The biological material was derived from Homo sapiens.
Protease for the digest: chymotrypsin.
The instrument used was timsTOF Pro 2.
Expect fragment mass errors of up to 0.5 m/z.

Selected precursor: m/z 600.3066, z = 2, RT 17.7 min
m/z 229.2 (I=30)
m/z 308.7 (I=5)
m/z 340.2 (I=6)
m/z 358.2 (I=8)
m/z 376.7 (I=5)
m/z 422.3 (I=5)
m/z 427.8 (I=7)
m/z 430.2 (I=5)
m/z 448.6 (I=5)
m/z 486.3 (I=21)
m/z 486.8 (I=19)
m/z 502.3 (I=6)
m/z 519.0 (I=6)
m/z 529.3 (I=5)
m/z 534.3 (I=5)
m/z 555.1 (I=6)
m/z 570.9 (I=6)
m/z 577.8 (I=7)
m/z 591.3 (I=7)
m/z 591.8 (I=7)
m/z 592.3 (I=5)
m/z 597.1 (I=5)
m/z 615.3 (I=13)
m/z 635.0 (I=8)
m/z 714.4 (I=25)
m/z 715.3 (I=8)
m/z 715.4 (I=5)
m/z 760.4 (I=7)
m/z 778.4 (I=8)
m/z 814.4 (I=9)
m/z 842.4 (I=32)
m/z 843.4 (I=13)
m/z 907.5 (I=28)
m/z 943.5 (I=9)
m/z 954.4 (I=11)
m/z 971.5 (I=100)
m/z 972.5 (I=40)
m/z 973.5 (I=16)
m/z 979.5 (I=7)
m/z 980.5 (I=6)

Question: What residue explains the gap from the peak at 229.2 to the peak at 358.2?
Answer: Gap 129.0: glutamate (E), residue mass 129.0.

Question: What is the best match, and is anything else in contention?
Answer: KGQGPM(ox)VQEPL
How sure: 0.90
Other possibilities: EVEKQIEDPL, probability 0.05

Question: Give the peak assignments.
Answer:
y2 229.2
y3-H2O 340.2
y3 358.2
y4 486.3
precursor-H2O²⁺ 591.3
b6 615.3
b7 714.4
a8 814.4
b8 842.4
b8 M+1 843.4
a9 943.5
b9-NH3 954.4
b9 971.5
b9 M+1 972.5

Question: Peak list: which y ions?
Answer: y2, y3 and y4.